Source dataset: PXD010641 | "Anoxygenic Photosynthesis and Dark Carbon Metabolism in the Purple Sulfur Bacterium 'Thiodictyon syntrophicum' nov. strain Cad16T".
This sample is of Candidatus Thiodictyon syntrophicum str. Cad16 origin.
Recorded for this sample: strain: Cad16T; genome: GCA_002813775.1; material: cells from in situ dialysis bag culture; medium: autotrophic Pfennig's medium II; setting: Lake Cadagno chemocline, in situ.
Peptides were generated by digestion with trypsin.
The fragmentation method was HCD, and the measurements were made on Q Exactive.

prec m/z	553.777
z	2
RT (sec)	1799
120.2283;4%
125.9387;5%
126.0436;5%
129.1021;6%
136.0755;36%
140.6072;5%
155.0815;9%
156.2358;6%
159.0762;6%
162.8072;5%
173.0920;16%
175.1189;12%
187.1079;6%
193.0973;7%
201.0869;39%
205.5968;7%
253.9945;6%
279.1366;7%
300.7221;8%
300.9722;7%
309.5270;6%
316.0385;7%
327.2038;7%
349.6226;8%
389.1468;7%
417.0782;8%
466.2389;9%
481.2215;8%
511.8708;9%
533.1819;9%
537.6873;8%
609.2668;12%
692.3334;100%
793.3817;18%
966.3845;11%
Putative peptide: AELTPEQYR
Match confidence: 99%
PTMs: none; Calculated monoisotopic mass: 1105.5404 Da; Share of listed intensity explained: 54%; Bond coverage: 5 of 8; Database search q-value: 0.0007; Protein: Peptide methionine sulfoxide reductase MsrB (msrB, A0A2K8UFT0); Species: Candidatus Thiodictyon; Neutral mass: 1105.539 Da; Order taken from the database: A1-E2, P5-E6, Q7-Y8
Ion assignments:
ion	m/z
Imm-Y	136.08
a2+	173.09
y1+	175.12
b2+	201.09
y3+	466.24
y5+	692.33
y6+	793.38